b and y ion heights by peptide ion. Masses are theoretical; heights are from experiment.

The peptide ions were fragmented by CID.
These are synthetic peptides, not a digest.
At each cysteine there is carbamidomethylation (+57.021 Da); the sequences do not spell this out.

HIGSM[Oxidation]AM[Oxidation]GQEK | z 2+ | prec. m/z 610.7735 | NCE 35
251.150 11 b2
276.155 11 y2
307.142 1 b6++
308.172 1 b3
340.158 3 y6++
395.204 3 b4
404.214 2 y3
409.170 24 b8++
457.191 15 y8++
461.235 59 y4
473.199 25 b9++
537.721 36 b10++
542.239 21 b5
542.244 21 y10++
613.276 1 b6
679.308 7 y6
760.312 100 b7
817.333 8 b8
826.343 4 y7
913.375 3 y8
945.392 9 b9
970.397 19 y9
1074.434 98 b10
1083.481 5 y10

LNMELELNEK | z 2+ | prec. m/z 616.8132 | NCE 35
228.134 31 b2
276.155 7 y2
359.175 12 b3
373.208 10 y6++
390.198 35 y3
437.729 1 y7++
488.217 28 b4
503.250 55 y8++
503.282 55 y4
560.271 19 y9++
601.301 19 b5
632.325 52 y5
730.344 15 b6
745.409 72 y6
843.428 15 b7
874.452 55 y7
957.471 9 b8
1005.492 100 y8
1086.514 6 b9
1119.535 7 y9

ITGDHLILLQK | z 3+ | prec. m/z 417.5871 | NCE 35
147.113 1 y1
215.139 10 b2
251.173 1 y4++
262.627 1 b5++
272.160 1 b3
275.171 1 y2
307.715 1 y5++
319.169 2 b6++
364.257 2 y6++
375.711 1 b7++
387.187 1 b4
388.255 1 y3
432.787 3 y7++
488.795 1 b9++
490.300 1 y8++
501.340 6 y4
518.811 100 y9++
524.246 2 b5
552.824 1 b10++
569.335 52 y10++
614.424 4 y5
637.330 1 b6
727.508 1 y6
750.414 1 b7
863.499 1 b8
864.567 1 y7
976.583 1 b9

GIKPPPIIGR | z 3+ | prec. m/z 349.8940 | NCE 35
171.113 9 b2
173.116 13 y3++
175.119 17 y1
198.634 1 b4++
232.140 27 y2
247.160 15 b5++
278.184 3 y5++
295.687 100 b6++
299.208 1 b3
345.224 45 y3
375.237 8 y7++
396.261 5 b4
408.771 14 b8++
437.281 1 b9++
439.285 53 y8++
458.309 20 y4
493.313 23 b5
555.361 7 y5
590.366 1 b6
652.414 1 y6
703.450 12 b7
749.467 1 y7

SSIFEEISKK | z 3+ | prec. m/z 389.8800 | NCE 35
147.113 9 y1
175.071 15 b2
181.624 1 y3++
238.166 4 y4++
275.208 1 y2
288.155 2 b3
302.687 4 y5++
362.240 6 y3
367.208 4 y6++
435.224 1 b4
440.742 58 y7++
475.324 2 y4
497.284 100 y8++
511.264 1 b9++
540.800 15 y9++
564.266 1 b5
604.366 1 y5
693.309 1 b6
733.409 2 y6
806.393 1 b7
880.477 1 y7
893.425 1 b8

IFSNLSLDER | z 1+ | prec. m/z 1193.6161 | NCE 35
348.192 5 b3
419.188 44 y3
462.235 38 b4
532.273 34 y4
575.319 33 b5
619.305 39 y5
662.351 23 b6
732.389 79 y6
775.435 29 b7
846.432 60 y7
890.462 30 b8
933.464 100 y8
1019.504 37 b9
1080.532 34 y9

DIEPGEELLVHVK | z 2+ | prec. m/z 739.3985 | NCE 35
229.118 3 b2
246.181 1 y2
358.161 4 b3
383.240 6 y3
455.214 1 b4
482.309 6 y4
483.785 1 y8++
512.235 1 b5
512.295 1 y9++
560.822 100 y10++
595.393 4 y5
616.812 21 b11++
625.343 9 y11++
641.278 1 b6
666.346 1 b12++
681.885 5 y12++
708.477 4 y6
770.320 1 b7
837.519 5 y7
883.404 2 b8
966.562 2 y8
996.488 3 b9
1023.583 2 y9
1095.557 5 b10
1120.636 42 y10
1232.616 2 b11
1249.679 2 y11
1331.684 2 b12